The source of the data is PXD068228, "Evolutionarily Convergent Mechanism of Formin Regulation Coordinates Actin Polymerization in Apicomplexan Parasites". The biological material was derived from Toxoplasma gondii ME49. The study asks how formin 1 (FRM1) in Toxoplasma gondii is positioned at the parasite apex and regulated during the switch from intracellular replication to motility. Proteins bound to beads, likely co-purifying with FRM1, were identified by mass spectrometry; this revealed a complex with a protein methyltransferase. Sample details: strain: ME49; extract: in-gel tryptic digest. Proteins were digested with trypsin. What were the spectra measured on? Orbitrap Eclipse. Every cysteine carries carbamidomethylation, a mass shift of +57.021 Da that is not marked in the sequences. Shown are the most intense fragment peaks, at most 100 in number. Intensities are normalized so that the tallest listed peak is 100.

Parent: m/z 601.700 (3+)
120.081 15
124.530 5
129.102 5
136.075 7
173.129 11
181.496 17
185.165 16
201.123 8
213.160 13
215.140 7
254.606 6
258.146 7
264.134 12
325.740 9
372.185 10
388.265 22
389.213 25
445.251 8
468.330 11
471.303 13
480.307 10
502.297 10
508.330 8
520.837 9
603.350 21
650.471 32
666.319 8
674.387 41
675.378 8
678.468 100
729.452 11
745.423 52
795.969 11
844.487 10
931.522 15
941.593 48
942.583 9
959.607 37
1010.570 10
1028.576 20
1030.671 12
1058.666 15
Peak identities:
- 129.102: y(1)-H2O+
- 185.165: a(2)+
- 213.160: b(2)+
- 215.140: internal TL
- 258.146: y(2)-NH3+
- 372.185: y(3)-NH3+
- 388.265: b(7)++
- 389.213: y(3)+
- 468.330: b(4)+
- 471.303: b(9)-H2O++
- 480.307: b(9)++
- 502.297: y(4)+
- 520.837: b(10)-H2O++
- 603.350: y(5)+
- 650.471: a(6)+
- 674.387: y(6)+
- 678.468: b(6)+
- 745.423: y(7)+
- 795.969: y(15)++
- 844.487: y(8)+
- 931.522: y(9)+
- 941.593: b(9)-H2O+
- 942.583: b(9)-NH3+
- 959.607: b(9)+
- 1010.570: y(10)-H2O+
- 1028.576: y(10)+
- 1058.666: b(10)+
Peptide matches:
* VLVRPLPPSVAATLNQK (99%)
Mods: none
Elemental formula: C82H143N23O22
Theoretical neutral mass: 1802.0778 Da
Cleavages seen: 11 of 16
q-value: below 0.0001
Protein's organism: Toxoplasma gondii
Precursor neutral mass: 1802.078 Da